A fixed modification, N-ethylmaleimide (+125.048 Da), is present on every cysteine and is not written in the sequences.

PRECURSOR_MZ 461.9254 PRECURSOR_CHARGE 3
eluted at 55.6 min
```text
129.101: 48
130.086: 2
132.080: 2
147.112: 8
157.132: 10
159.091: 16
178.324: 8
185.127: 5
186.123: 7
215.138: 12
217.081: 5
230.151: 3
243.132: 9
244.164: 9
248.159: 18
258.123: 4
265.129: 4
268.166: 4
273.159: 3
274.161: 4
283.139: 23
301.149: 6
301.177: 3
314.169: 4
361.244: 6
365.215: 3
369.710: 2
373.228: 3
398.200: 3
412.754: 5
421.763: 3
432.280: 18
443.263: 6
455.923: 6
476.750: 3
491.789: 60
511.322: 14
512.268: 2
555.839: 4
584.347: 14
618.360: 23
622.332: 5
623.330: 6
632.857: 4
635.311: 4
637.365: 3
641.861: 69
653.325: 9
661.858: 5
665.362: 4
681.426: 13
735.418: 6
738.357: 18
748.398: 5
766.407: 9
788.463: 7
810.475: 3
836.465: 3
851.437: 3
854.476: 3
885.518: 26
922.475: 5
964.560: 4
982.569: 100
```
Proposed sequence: TDGKPPGLWAITK
Posterior probability: 99%
Modified residues: none
Molecular formula: C64H102N16O18
Calculated monoisotopic mass: 1382.7558 Da
Matched intensity: 76%
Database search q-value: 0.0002
Precursor neutral mass: 1382.754 Da
Stretches of unproven order: none
Peak annotations: y1-18 at 129.10; y1-17 at 130.09; y1 at 147.11; internal-AI-28 at 157.13; immonium W at 159.09; internal-AI at 185.13; internal-GK at 186.12; internal-IT at 215.14; b2 at 217.08; y2-18 at 230.15; y2 at 248.16; internal-WA at 258.12; internal-PGL at 268.17; internal-DGK at 301.15; y3 at 361.24; internal-PPGL at 365.22; internal-DGKP at 398.20; y4 at 432.28; y8(2+) at 443.26; p-18(3+) at 455.92; b9(2+) at 476.75; y9(2+) at 491.79; b10(2+) at 512.27; y10(2+) at 555.84; y11(2+) at 584.35; y5 at 618.36; internal-PPGLWA at 622.33; y12-18(2+) at 632.86; b7-18 at 635.31; y12(2+) at 641.86; b7 at 653.33; b8-18 at 748.40; b8 at 766.41; y7 at 788.46; y8 at 885.52; y9-18 at 964.56; y9 at 982.57

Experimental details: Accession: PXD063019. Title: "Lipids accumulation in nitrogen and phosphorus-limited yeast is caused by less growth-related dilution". Organisms in this study: Yarrowia lipolytica and Rhodotorula toruloides. Conditions of this sample: strain: IFO0880; material: cells; method: label-free data-dependent acquisition, Orbitrap Fusion Lumos. Proteins were subjected to digestion with trypsin. The peptide ions were fragmented by HCD.